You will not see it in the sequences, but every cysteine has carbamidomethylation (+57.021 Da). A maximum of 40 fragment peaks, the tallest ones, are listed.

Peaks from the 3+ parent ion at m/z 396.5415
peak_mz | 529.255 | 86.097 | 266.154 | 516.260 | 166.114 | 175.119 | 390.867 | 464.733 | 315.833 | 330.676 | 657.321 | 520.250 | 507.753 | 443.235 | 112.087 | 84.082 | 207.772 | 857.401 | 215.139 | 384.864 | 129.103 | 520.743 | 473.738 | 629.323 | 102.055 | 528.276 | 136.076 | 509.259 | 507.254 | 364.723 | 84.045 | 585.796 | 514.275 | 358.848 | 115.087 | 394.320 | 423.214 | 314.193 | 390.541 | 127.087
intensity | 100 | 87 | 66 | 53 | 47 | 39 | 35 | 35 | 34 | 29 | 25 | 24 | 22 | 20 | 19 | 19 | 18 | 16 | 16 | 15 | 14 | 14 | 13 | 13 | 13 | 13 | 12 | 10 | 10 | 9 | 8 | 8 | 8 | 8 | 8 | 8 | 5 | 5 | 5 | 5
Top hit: LEREEAERR
Chance of being right: 0.99
Theoretical neutral mass: 1186.6054 Da
Precursor mass error: -2.3 ppm
Intensity explained: 72%
Backbone bonds with an ion: 6 of 8
Precursor neutral mass: 1186.603 Da
Order not fixed by the main ion series: R3-E4, A6-E7
Marked peaks: y(1) at 175.119; y(2)++ at 166.114; y(4)++ at 266.154; y(5)++ at 330.676; y(7)+++ at 315.833; y(8)+++ at 358.848; b(4) at 528.276; b(5) at 657.321; b(7) at 857.401; b(8)++ at 507.254; y(2)-NH3 at 314.193; y(3)-NH3 at 443.235; y(4)-NH3 at 514.275; y(7)-NH3++ at 464.733; y(8)-NH3++ at 529.255; a(2) at 215.139; a(5) at 629.323; precursor-H2O+++ at 390.541; precursor-NH3+++ at 390.867; immonium E-H2O at 84.045; immonium L/I at 86.097; immonium E at 102.055; immonium R-NH3 at 112.087

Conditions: The sample under study is from Burkholderia sp. H5.7(2011). Recorded for this sample: strain: SRS-46; genome: SAMN08567954; material: cells; treatment: untreated (no uranium); dose: 0 µM uranium; time: 1 day; medium: 4 M medium with 0.04% yeast extract. The digest was prepared with trypsin. The data come from Q Exactive.